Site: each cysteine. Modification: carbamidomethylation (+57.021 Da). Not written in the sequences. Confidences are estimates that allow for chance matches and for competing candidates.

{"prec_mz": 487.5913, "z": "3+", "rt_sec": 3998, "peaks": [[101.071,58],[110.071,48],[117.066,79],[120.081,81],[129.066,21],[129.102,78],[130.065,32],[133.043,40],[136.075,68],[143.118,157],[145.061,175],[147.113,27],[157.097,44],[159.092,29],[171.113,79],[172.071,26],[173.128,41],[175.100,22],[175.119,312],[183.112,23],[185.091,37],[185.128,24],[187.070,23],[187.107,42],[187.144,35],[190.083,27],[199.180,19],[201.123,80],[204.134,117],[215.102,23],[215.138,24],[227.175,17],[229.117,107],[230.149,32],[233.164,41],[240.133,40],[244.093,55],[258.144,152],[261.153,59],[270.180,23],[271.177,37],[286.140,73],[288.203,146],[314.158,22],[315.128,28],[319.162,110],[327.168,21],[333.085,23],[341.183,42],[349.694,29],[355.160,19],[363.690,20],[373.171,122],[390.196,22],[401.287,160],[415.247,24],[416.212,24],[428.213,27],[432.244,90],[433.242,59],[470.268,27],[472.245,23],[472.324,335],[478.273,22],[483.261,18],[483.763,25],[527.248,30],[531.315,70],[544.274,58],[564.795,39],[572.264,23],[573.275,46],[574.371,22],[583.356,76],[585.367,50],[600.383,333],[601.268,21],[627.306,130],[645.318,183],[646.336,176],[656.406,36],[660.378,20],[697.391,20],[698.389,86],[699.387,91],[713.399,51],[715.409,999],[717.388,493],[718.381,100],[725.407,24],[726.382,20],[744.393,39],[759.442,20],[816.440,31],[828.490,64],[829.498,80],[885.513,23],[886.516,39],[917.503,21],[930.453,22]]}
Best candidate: KSEAQTVADVLDGK (0.98)
Modifications: none | Error: +0.2 ppm | Matched intensity: 26% | Backbone bonds with an ion: 10 of 13 | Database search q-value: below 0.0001
Peak assignments:
m/z 147.113: y1
m/z 204.134: y2
m/z 319.162: y3
m/z 432.244: y4
m/z 531.315: y5
m/z 646.336: y6
m/z 717.388: y7
m/z 816.440: y8
m/z 917.503: y9
m/z 416.212: b4
m/z 544.274: b5
m/z 645.318: b6
m/z 744.393: b7
m/z 930.453: b9
m/z 129.102: y1-H2O
m/z 187.107: y2-NH3
m/z 327.168: b3-H2O
m/z 527.248: b5-NH3
m/z 627.306: b6-H2O
m/z 314.158: b6-H2O(2+)
m/z 726.382: b7-H2O
m/z 363.690: b7-H2O(2+)
m/z 286.140: int. VAD
m/z 101.071: imm Q
Looks chimeric with: SGIDQALIR [z=2] - b2 145.061, y1 175.119, b3 258.144, y2 288.203, b4 373.171, y3 401.287, y4 472.324, b6 572.264, y5 600.383, y6 715.409, y7 828.490, y8 885.513

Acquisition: The protease used was trypsin. MS/MS on Orbitrap Exploris 480, fragmentation by HCD.